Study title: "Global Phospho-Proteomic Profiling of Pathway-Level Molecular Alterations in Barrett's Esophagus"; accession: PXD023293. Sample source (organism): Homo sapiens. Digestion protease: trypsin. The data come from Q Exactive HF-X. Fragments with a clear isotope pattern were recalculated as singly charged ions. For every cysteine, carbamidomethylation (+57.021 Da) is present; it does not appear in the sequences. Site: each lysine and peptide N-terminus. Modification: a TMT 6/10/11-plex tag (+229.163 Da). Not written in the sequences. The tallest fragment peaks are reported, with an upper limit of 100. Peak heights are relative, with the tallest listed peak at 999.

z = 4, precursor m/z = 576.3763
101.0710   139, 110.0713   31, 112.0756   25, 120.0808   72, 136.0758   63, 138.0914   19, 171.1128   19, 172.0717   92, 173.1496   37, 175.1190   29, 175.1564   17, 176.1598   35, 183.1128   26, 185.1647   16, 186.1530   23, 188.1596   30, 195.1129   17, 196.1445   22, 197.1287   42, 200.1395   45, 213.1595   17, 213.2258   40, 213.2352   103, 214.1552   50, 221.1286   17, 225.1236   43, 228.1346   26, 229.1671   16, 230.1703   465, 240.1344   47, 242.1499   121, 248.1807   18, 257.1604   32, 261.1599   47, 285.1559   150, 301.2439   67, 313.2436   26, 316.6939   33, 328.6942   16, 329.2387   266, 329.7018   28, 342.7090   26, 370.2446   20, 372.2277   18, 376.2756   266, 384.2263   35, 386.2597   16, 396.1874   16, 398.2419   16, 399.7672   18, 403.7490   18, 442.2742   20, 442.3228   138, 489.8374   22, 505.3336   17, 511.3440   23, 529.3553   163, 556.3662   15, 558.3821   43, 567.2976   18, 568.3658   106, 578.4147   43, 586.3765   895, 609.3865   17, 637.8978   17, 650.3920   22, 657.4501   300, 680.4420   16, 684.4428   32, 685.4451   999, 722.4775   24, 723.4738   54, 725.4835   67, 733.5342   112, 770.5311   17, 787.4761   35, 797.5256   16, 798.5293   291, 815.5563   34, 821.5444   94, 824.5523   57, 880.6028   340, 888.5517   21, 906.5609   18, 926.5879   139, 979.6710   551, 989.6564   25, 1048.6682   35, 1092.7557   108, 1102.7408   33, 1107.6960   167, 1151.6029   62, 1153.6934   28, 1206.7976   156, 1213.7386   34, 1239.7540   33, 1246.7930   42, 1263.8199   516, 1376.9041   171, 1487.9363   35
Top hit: VISGVLQLGNIVFKK (99%)
Modifications: only the fixed ones
Calculated monoisotopic mass: 2301.4757 Da
Backbone bonds with an ion: 14 of 14
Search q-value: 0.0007
Organism: Homo sapiens
Neutral mass: 2301.476 Da
Assignments:
685.4451: b5
586.3765: b4
979.6710: y4
1263.8199: y7
230.1703: intact tag
880.6028: y3
657.4501: a5
798.5293: b6
329.2387: b1
376.2756: y1
1376.9041: y8
529.3553: b3
1206.7976: y6
285.1559: internal LGN
101.0710: imm Q
926.5879: b7
442.3228: b2
242.1499: internal LQ
733.5342: y2
1092.7557: y5
568.3658: b4-H2O
172.0717: internal GN
120.0808: imm F
301.2439: a1
214.1552: internal LQ-CO
200.1395: internal NI-CO
558.3821: a4
1246.7930: y7-NH3
1487.9363: y9-NH3
384.2263: internal GNIV
228.1346: internal NI
511.3440: b3-H2O
171.1128: internal LG
505.3336: internal FK
213.1595: internal VL
770.5311: a6
185.1647: internal VL-CO
398.2419: internal GVLQ
680.4420: y8-NH3++